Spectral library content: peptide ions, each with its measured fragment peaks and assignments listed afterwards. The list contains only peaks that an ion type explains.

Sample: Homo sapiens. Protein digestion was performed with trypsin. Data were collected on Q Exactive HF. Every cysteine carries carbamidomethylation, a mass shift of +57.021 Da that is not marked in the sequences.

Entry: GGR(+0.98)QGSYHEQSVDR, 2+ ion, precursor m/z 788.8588
moz = 780.345 int = 100 label = parent-NH3++
moz = 1177.521 int = 54 label = y10+
moz = 644.782 int = 47 label = y11-NH3++
moz = 870.405 int = 40 label = y7+
moz = 175.119 int = 36 label = y1+
moz = 733.346 int = 28 label = y6+
moz = 653.294 int = 26 label = y11++
moz = 1305.581 int = 22 label = y11+
moz = 1033.468 int = 20 label = y8+
moz = 604.304 int = 19 label = y5+
moz = 644.288 int = 18 label = b12++
moz = 272.135 int = 18 label = b3+
moz = 476.246 int = 17 label = y4+
moz = 1120.500 int = 16 label = y9+
moz = 110.071 int = 13 label = immonium H
moz = 589.264 int = 13 label = y10++
moz = 158.092 int = 11 label = y1-NH3+
moz = 255.108 int = 11 label = b3-NH3+
moz = 1288.555 int = 11 label = y11-NH3+
moz = 290.145 int = 10 label = y2+
moz = 723.322 int = 7 label = y12-NH3++
moz = 779.857 int = 6 label = parent-H2O++
moz = 435.704 int = 5 label = y7++
moz = 389.213 int = 5 label = y3+
moz = 383.166 int = 4 label = b4-NH3+
moz = 844.367 int = 4 label = b8+
moz = 827.343 int = 4 label = b8-NH3+
moz = 956.385 int = 4 label = b9-NH3+
moz = 560.755 int = 4 label = y9++
moz = 1385.566 int = 4 label = b13-NH3+
moz = 973.414 int = 4 label = b9+
moz = 1402.597 int = 3 label = b13+
moz = 635.776 int = 3 label = b12-NH3++
moz = 273.116 int = 3 label = y2-NH3+
moz = 751.833 int = 3 label = y13-NH3++
moz = 1287.571 int = 3 label = b12+
moz = 527.220 int = 3 label = b6-NH3+
moz = 587.276 int = 3 label = y5-NH3+
moz = 440.189 int = 3 label = b5-NH3+
Certainty: 90%